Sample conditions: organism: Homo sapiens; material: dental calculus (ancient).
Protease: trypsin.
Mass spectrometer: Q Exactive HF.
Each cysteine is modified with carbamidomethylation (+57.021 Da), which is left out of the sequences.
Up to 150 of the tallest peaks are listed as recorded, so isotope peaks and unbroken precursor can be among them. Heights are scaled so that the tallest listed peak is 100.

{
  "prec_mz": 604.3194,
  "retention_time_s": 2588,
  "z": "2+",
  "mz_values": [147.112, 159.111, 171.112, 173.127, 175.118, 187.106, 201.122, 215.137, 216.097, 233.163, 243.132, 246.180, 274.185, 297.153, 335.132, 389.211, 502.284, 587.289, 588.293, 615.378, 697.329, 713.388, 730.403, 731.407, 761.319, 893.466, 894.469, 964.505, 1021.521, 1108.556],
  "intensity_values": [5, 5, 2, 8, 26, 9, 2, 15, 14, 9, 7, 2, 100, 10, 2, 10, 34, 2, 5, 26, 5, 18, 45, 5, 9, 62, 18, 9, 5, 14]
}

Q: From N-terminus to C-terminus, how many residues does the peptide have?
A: It contains 10 residues.

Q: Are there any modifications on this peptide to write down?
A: Modifications to report: none.

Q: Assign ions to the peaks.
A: {"274.185": "y2+", "893.466": "y7+", "730.403": "y6+", "175.118": "y1+", "615.378": "y5+", "894.469": "y7+ isotope", "1108.556": "y9+", "216.097": "int. SQ", "297.153": "b3-H2O+", "389.211": "y3+", "187.106": "b2+", "159.111": "a2+", "731.407": "y6+ isotope", "1021.521": "y8+"}

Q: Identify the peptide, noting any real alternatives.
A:
1. VSQYDIIDVR (high)

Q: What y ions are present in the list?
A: y1, y2, y3, y5, y6, y7, y8 and y9.

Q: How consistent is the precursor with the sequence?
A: Theoretical m/z = 604.3195, thus error = -0.2 ppm.

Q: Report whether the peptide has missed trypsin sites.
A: Zero.

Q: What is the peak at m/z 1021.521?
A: The ion at m/z 1021.521 is y8+, corresponding to the last 8 residues (QYDIIDVR), charge 1+.